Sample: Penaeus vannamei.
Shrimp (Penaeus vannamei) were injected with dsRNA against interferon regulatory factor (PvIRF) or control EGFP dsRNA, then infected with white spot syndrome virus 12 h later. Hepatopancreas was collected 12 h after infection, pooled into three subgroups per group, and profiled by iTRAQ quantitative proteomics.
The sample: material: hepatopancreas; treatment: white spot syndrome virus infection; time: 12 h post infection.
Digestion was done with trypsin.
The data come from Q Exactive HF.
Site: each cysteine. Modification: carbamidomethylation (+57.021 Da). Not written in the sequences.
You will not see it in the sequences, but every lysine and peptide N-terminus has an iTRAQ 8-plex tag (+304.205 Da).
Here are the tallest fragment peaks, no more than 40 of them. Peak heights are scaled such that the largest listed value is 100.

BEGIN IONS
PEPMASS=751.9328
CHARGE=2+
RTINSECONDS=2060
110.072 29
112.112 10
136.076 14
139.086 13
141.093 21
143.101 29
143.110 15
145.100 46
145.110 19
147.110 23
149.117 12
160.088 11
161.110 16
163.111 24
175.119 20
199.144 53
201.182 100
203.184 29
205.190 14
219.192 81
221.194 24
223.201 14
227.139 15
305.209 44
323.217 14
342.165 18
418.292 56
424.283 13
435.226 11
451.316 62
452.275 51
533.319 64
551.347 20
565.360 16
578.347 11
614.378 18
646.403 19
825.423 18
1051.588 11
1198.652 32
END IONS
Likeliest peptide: FVCNINK
Probability: 99%
Monoisotopic mass: 1501.8536 Da; Share of listed intensity explained: 21%; Source protein: Aspartate--tRNA ligase, cytoplasmic (C7M84_003516, A0A3R7PNN1); Residues the ladder does not order: C3-N4
Peak assignments: 305.209 cleaved tag; 424.283 a1; 451.316 y1; 452.275 b1; 551.347 b2; 565.360 y2; 825.423 b4; 1051.588 y6